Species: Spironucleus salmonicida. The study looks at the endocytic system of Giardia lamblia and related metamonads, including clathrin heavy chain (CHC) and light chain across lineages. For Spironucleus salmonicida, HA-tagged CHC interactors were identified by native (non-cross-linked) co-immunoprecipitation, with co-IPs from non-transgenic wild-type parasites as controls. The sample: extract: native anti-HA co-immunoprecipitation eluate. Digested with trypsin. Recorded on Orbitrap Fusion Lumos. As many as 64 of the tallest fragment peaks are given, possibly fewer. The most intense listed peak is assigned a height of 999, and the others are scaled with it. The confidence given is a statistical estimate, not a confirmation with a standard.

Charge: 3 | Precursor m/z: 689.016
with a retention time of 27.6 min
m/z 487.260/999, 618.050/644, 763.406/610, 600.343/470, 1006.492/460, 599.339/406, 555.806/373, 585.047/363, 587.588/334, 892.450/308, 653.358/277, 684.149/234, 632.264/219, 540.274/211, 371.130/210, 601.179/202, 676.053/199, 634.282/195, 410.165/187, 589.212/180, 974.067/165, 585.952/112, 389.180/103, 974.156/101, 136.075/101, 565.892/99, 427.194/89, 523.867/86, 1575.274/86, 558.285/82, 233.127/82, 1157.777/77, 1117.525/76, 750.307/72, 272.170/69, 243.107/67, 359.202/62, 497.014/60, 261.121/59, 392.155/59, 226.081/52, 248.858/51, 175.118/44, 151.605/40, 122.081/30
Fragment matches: y1 at 175.118 | y2 at 272.170 | y3 at 359.202 | y5 at 487.260 | y6 at 600.343 | y7 at 763.406 | y8 at 892.450 | y9 at 1006.492 | b2 at 243.107 | b5 at 558.285 | y10-NH3 at 1117.525 | b2-NH3 at 226.081 | b4-H2O at 427.194 | b5-H2O at 540.274 | b6-H2O at 653.358 | PY-CO internal at 233.127 | PY internal at 261.121 | PYQ internal at 389.180 | PYQNE internal at 632.264 | immonium Y at 136.075
Peptide call: QNTTILPYQNEYLGASPR
How sure: 99%
Backbone bonds with an ion: 10 of 17 | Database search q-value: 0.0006 | Protein: Dynein heavy chain (SS50377_13758, V6LR57) | Organism: Spironucleus salmonicida | Order not shown by the fragments: Q1-N2, T3-I5, L6-Q9, G14-A15